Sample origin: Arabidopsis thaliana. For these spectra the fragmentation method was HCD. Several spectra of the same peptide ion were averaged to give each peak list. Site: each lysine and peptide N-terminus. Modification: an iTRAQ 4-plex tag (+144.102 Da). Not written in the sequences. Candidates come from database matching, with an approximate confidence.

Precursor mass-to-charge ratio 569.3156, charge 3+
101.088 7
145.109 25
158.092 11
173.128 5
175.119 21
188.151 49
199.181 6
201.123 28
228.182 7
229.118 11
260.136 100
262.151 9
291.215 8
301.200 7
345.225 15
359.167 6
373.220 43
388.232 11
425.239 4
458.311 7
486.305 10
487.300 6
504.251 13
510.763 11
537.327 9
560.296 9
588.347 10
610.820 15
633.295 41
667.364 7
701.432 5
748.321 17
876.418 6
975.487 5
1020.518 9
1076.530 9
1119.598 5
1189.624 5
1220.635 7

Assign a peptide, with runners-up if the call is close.
DIITVKDEQNSR
Conf.: 0.99

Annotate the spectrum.
175.119 -> y_1; 262.151 -> y_2; 504.251 -> y_4; 633.295 -> y_5; 748.321 -> y_6; 1020.518 -> y_7; 510.763 -> y_7^2+; 560.296 -> y_8^2+; 1220.635 -> y_9; 610.820 -> y_9^2+; 667.364 -> y_10^2+; 260.136 -> b_1; 373.220 -> b_2; 486.305 -> b_3; 537.327 -> b_7^2+; 158.092 -> y_1-NH3; 359.167 -> y_3-NH3; 345.225 -> a_2; 458.311 -> a_3; 173.128 -> internal TV-CO; 201.123 -> internal TV; 388.232 -> internal KD; 487.300 -> internal VKD; 588.347 -> internal TVKD; 145.109 -> intact tag

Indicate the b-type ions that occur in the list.
b1, b2, b3 and b7.